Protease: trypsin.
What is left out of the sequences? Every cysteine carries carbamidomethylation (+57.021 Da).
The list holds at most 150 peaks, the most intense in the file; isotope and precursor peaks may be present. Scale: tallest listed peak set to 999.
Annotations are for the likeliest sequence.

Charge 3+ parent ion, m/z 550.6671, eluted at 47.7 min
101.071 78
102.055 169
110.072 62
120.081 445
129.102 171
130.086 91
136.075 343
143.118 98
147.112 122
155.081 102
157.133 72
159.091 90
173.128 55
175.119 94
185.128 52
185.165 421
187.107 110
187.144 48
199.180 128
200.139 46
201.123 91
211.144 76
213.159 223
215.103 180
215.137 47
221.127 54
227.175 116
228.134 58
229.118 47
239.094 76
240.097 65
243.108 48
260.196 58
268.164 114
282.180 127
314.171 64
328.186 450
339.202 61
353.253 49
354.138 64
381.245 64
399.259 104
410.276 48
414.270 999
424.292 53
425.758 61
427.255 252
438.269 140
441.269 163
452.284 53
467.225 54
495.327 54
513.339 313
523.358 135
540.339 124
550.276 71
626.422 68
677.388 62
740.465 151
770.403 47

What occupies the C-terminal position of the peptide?
Lysine, K.

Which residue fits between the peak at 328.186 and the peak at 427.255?
Gap of 99.069 observed, consistent with residue mass 99.068 for valine (V).

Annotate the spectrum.
147.112 is y1+ +K; 260.196 is y2+ +I; 414.270 is y4+ +PG; 513.339 is y5+ +V; 626.422 is y6+ +I; 740.465 is y7+ +N; 213.159 is b2+ +IV; 328.186 is b3+ +D; 427.255 is b4+ +V; 540.339 is b5+ +L; 129.102 is y1-H2O+; 130.086 is y1-NH3+; 185.165 is a2+; 399.259 is a4+; 155.081 is int PG; 187.107 is int VD-CO; 199.180 is int LI-CO; 200.139 is int NI-CO; 215.103 is int VD; 227.175 is int LI; 228.134 is int NI; 243.108 is int QN; 268.164 is int PGI; 314.171 is int VDV; 441.269 is int DVLI; 101.071 is imm(Q); 102.055 is imm(E)

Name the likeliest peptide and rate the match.
IVDVLIEQNIVPGIK (99%)

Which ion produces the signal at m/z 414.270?
mz=414.270; ion=y4+; description=the last 4 residues (PGIK), charge 1+

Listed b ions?
b2, b3, b4 and b5.